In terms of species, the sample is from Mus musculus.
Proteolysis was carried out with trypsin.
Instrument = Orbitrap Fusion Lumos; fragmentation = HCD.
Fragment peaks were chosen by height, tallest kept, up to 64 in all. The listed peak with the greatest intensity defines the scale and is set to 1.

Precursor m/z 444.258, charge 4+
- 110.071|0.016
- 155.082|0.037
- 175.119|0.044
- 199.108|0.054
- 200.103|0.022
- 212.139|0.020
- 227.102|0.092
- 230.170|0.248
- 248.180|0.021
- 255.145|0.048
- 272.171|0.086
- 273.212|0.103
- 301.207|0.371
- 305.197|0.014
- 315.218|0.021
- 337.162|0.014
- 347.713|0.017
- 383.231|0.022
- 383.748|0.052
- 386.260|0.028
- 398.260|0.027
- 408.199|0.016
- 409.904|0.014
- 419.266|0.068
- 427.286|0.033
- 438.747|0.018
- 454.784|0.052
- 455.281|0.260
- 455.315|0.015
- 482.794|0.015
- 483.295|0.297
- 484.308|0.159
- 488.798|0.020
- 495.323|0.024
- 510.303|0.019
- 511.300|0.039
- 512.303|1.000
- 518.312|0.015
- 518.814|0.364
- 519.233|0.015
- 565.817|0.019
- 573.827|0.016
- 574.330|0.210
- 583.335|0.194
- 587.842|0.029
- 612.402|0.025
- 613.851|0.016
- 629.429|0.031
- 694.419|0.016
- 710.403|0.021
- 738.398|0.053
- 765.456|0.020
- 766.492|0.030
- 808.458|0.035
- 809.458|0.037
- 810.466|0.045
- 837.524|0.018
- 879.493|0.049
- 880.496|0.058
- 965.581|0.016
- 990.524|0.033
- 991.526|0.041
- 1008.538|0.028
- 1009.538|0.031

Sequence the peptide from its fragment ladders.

Precursor (4+) at m/z 444.258: neutral mass 1773.003 Da.

y ladder, starting at 19.018 for water plus a proton, read from the C-terminus:
y1 175.119: +156.101 = R
y2 272.171: +97.052 = P
y3 629.429: +357.258 = K(+229.16)
y4 766.492: +137.063 = H
y5 837.524: +71.032 = A
y 965.581: +128.057 = a gap that may be Q, or A + G (this step gives no order)
From the last y ion to the intact peptide (MH+): 808.43 = a gap that this step does not resolve

b series from the N-terminal end, starting value H+ (1.007):
b1 301.207: +300.200 = A with the terminal +229.16
b2 398.260: +97.053 = P
b3 455.281: +57.021 = G
b4 512.303: +57.022 = G
b6 738.398: +226.095 = a gap that may be E + P (this step gives no order)
b 1008.538: +270.140 = a gap that may be N + R (this step gives no order)

Given the precursor mass, the b ion at 738.398 and the y ion at 965.581 break bonds that are 71.04 apart: A

Putting the steps together: (tmt)-APGG<gap 226.095>A<gap 128.057>AHK(tmt)PR. This is not a full sequence.

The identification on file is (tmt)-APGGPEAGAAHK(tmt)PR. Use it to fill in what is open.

PE accounts for the 226.095 gap (calc. 226.095).
GA accounts for the 128.057 gap (calc. 128.059).
The peptide's calculated mass is 1773.005 Da.

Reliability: 0.99
Peaks accounted for: {"imm. H": 110.071, "int. PG": 155.082, "y1": 175.119, "int. PE-CO": 199.108, "int. AGA": 200.103, "int. PE": 227.102, "cleaved tag": 230.170, "y2-NH3": 255.145, "y2": 272.171, "a1": 273.212, "b1": 301.207, "y3^2+": 315.218, "int. GAAH": 337.162, "y4^2+": 383.748, "b2": 398.260, "y5^2+": 419.266, "a3": 427.286, "y6^2+": 454.784, "b3": 455.281, "int. K(tmt)P": 455.315, "y7^2+": 483.295, "a4": 484.308, "int. HK(tmt)": 495.323, "y8-NH3^2+": 510.303, "b4": 512.303, "y8^2+": 518.814, "y9-H2O^2+": 574.330, "y9^2+": 583.335, "y3-NH3": 612.402, "y3": 629.429, "a6": 710.403, "b6": 738.398, "y4": 766.492, "y5": 837.524, "y7": 965.581, "b10-H2O": 990.524, "b10": 1008.538, "b10 13C": 1009.538}